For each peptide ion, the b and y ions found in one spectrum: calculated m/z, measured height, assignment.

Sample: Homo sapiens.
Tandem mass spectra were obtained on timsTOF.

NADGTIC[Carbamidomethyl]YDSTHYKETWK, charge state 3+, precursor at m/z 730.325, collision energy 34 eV
301.1143 382 [b3]
358.1357 148 [b4]
459.1834 481 [b5]
496.2534 351 [y7^2]
546.7773 438 [y8^2]
563.2824 302 [y4]
590.2933 389 [y9^2]
647.8068 579 [y10^2]
691.3774 296 [y5]
732.2981 389 [b7]
809.3538 407 [y12^2]
854.4407 574 [y6]
865.8958 432 [y13^2]
895.3615 481 [b8]
916.4196 345 [y14^2]
944.9304 321 [y15^2]
991.4996 623 [y7]
1002.4438 999 [y16^2]
1037.9624 333 [y17^2]
1092.5472 450 [y8]
1179.5793 210 [y9]
1294.6062 271 [y10]

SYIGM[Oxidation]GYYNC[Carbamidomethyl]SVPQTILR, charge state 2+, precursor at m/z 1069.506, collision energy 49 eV
288.2030 881 [y2]
401.2871 890 [y3]
502.3347 463 [y4]
568.2436 109 [b5]
625.2650 963 [b6]
727.4461 736 [y6]
826.5145 999 [y7]
1073.5771 636 [y9]
1187.6201 91 [y10]
1350.6835 436 [y11]

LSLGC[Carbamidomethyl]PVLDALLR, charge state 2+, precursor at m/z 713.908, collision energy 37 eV
201.1234 304 [b2]
401.2871 188 [y3]
472.3242 184 [y4]
531.2595 384 [b5]
587.3511 232 [y5]
700.4352 296 [y6]
799.5036 36 [y7]
896.5564 999 [y8]
1056.5870 136 [y9]
1113.6085 404 [y10]
1226.6925 104 [y11]
1313.7246 268 [y12]

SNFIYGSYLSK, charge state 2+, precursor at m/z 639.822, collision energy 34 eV
349.1506 999 [b3]
462.2347 862 [b4]
510.2922 568 [y4]
597.3243 925 [y5]
654.3457 105 [y6]
817.4091 883 [y7]
930.4931 841 [y8]

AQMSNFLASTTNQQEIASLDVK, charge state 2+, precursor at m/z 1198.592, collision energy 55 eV
331.1435 380 [b3]
361.2082 374 [y3]
418.1755 320 [b4]
474.2922 102 [y4]
532.2184 279 [b5]
561.3243 401 [y5]
632.3614 999 [y6]
679.2868 517 [b6]
745.4454 184 [y7]
792.3709 326 [b7]
863.4080 353 [b8]
874.4880 435 [y8]
1002.5466 102 [y9]
1051.4877 707 [b10]
1345.6958 435 [y12]
1446.7434 143 [y13]
1533.7755 353 [y14]

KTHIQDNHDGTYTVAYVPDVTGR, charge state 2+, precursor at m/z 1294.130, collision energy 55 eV
608.3515 130 [b5]
644.3362 383 [y6]
723.3784 75 [b6]
743.4046 999 [y7]
1089.5072 383 [b9]

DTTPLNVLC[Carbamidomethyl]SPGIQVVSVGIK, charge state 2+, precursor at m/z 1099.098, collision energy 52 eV
317.2183 596 [y3]
416.2867 556 [y4]
503.3188 532 [y5]
602.3872 999 [y6]
642.3093 588 [b6]
701.4556 451 [y7]
741.3777 395 [b7]
829.5142 524 [y8]
854.4618 346 [b8]
1014.4924 306 [b9]
1096.6725 508 [y11]
1101.5245 395 [b10]
1183.7045 403 [y12]

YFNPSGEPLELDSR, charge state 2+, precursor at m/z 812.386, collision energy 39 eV
311.1390 938 [b2]
425.1819 560 [b3]
490.2620 999 [y4]
619.3046 816 [y5]
732.3887 112 [y6]
795.3308 571 [b7]
829.4414 612 [y7]
958.4840 591 [y8]
1005.4677 612 [b9]
1015.5055 418 [y9]
1102.5375 571 [y10]
1199.5902 642 [y11]
1313.6332 489 [y12]

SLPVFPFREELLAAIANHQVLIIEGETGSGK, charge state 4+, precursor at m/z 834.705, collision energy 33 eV
298.1761 851 [b3]
635.2995 259 [y7]
764.3421 506 [y8]
826.9338 641 [y16^2]
877.4261 567 [y9]
954.5129 999 [y19^2]
1173.6521 814 [b21^2]